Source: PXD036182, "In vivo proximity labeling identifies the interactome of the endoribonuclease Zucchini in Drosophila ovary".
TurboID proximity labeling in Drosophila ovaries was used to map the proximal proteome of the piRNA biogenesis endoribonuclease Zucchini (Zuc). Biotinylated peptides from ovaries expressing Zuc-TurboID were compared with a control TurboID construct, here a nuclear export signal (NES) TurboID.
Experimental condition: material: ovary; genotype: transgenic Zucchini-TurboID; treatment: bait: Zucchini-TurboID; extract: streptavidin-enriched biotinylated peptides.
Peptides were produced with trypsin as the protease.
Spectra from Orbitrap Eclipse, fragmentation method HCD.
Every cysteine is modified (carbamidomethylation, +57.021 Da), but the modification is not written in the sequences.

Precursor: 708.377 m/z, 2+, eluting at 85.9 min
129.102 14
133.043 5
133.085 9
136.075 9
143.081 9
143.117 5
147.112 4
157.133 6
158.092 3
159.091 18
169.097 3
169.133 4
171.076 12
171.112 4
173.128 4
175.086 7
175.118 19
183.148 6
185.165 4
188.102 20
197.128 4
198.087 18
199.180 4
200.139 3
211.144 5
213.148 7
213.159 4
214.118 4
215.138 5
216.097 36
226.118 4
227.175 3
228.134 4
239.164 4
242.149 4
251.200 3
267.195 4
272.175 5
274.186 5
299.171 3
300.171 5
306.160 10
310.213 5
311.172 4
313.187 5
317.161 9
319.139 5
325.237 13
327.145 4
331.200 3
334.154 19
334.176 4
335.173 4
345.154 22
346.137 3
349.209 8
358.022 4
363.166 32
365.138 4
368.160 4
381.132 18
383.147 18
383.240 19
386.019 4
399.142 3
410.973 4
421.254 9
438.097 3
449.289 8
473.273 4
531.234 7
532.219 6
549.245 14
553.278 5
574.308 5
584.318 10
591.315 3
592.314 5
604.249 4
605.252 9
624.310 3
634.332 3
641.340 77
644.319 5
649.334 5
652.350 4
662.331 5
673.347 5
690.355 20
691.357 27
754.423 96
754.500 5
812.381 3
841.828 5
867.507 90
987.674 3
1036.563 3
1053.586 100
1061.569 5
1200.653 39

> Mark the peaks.
136.075  immonium Y
143.117  LG-CO internal
158.092  y1-NH3
159.091  immonium W
171.112  LG internal
175.118  y1
188.102  a2
198.087  b2-H2O
199.180  IL-CO internal
216.097  b2
227.175  IL internal
272.175  WI-CO internal
274.186  y2
300.171  WI internal
306.160  FW-CO internal
334.154  FW internal
334.176  LGY internal
335.173  a3
345.154  b3-H2O
346.137  b3-NH3
363.166  b3
368.160  GYF internal
421.254  y3
531.234  b4-H2O
532.219  b4-NH3
549.245  b4
584.318  y4
592.314  y9-NH3^2
624.310  y5-NH3
634.332  a5
641.340  y5
644.319  b5-H2O
662.331  b5
754.423  y6
867.507  y7
1036.563  y8-NH3
1053.586  y8
1200.653  y9

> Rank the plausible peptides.
1. NTFWILGYFVR, 0.99

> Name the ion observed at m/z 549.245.
The ion b4 gives the peak at m/z 549.245; it corresponds to the first 4 residues (NTFW), charge 1+.

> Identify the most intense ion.
m/z 1053.586 represents y8, namely the last 8 residues (WILGYFVR), charge 1+.

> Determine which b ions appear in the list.
b2, b3, b4 and b5.

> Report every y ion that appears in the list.
y1, y2, y3, y4, y5, y6, y7, y8 and y9.